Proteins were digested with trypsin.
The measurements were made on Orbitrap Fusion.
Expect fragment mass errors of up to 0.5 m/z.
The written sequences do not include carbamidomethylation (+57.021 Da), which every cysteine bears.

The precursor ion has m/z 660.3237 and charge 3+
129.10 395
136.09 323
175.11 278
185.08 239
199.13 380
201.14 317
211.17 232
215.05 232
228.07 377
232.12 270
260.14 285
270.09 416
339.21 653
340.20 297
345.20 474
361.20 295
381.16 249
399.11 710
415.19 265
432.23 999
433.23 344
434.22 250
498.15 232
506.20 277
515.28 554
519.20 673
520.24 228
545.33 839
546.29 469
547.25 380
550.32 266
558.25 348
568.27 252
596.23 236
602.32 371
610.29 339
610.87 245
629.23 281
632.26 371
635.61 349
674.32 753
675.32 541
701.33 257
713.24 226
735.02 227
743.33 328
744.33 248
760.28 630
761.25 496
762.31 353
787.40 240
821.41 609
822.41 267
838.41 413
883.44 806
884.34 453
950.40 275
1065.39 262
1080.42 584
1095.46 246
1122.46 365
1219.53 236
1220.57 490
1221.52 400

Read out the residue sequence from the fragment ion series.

In neutral form, the 3+ precursor at m/z 660.3237 has a mass of 1977.949 Da.

y ladder (C-terminus first), start = water + proton (19.018):
y1 175.11: +156.09 = R
y2 232.12: +57.01 = G
y3 345.20: +113.08 = L/I
y4 432.23: +87.03 = S
y5 545.33: +113.10 = L/I
y6 674.32: +128.99 = E
y7 821.41: +147.09 = F
y8 950.40: +128.99 = E
y9 1065.39: +114.99 = D
y10 1122.46: +57.07 = G
y11 1219.53: +97.07 = P
From: last y ion; to: whole peptide (MH+); difference: 759.43 = an unread stretch

b ladder (N-terminus first), start = proton (1.007):
b(n) 519.20: +518.19 = an unread stretch
b(n) 632.26: +113.06 = L/I
b(n) 760.28: +128.02 = K/Q

That gives [518.19]L(K/Q)PGDEFELSLGR; these steps do not settle the rest. Read L as L or I.

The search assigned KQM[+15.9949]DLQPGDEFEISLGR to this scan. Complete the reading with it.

KQM[+15.9949]D accounts for the 518.19 gap (calc. 518.216).
The whole peptide comes to 1977.947 Da, against 1977.949 measured.

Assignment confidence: 0.99
Peak labels: 175.11 is y1 +R, 232.12 is y2 +G, 345.20 is y3 +L, 432.23 is y4 +S, 545.33 is y5 +I, 674.32 is y6 +E, 821.41 is y7 +F, 950.40 is y8 +E, 1065.39 is y9 +D, 1122.46 is y10 +G, 1219.53 is y11 +P, 610.29 is y11++, 129.10 is b2++ +KQ, 519.20 is b4 +M[+15.9949]D, 260.14 is b4++, 632.26 is b5 +L, 760.28 is b6 +Q, 381.16 is b6++, 515.28 is b9++ +PGD, 215.05 is y2-NH3, 415.19 is y4-NH3, 743.33 is b6-NH3, 506.20 is b9-H2O++, 433.23 is y4 isotope, 520.24 is b4 isotope, 822.41 is y7 isotope